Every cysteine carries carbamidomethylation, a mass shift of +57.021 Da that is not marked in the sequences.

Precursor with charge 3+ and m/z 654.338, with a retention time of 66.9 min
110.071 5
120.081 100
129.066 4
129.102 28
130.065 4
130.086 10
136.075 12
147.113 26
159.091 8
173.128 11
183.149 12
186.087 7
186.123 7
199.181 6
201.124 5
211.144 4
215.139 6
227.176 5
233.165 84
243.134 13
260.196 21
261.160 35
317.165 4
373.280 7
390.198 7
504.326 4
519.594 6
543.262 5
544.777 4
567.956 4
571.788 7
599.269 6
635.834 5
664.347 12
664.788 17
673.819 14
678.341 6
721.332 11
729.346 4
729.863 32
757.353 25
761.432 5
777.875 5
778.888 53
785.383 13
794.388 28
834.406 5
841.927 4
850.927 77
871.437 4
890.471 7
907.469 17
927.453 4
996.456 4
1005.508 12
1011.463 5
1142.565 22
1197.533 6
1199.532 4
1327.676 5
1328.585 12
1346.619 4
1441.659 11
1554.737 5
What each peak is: {"147.113": "y1", "260.196": "y2", "373.280": "y3", "504.326": "y4", "761.432": "y6", "890.471": "y7", "1005.508": "y8", "1142.565": "y9", "571.788": "y9^2+", "635.834": "y10^2+", "1327.676": "y11", "664.347": "y11^2+", "729.863": "y12^2+", "794.388": "y13^2+", "850.927": "y14^2+", "907.469": "y15^2+", "261.160": "b2", "729.346": "b12^2+", "129.102": "y1-H2O", "130.086": "y1-NH3", "785.383": "y13-H2O^2+", "841.927": "y14-H2O^2+", "233.165": "a2", "186.123": "int GK", "199.181": "int LL-CO", "215.139": "int LE-CO", "227.176": "int LL", "243.134": "int LE", "317.165": "int MGK", "110.071": "immonium H", "120.081": "immonium F", "159.091": "immonium W"}
Peptide: FLLEMGKHDEAWMILK
ID confidence: 99%
Probable co-eluting peptide: VPMNTVDLGQPIEEWRDLQGGEK, charge 4, m/z 653.57; its peaks: y4 390.198, b5 543.262, b7 757.353, b9 927.453

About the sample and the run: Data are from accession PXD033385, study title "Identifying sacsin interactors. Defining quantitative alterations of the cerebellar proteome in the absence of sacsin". Species listed for the study: Homo sapiens and Mus musculus. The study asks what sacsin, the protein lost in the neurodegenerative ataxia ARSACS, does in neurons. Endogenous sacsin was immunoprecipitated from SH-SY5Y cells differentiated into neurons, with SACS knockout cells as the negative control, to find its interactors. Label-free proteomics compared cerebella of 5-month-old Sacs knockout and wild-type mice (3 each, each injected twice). Digestion of the proteins employed trypsin. Fragment ions were generated by HCD.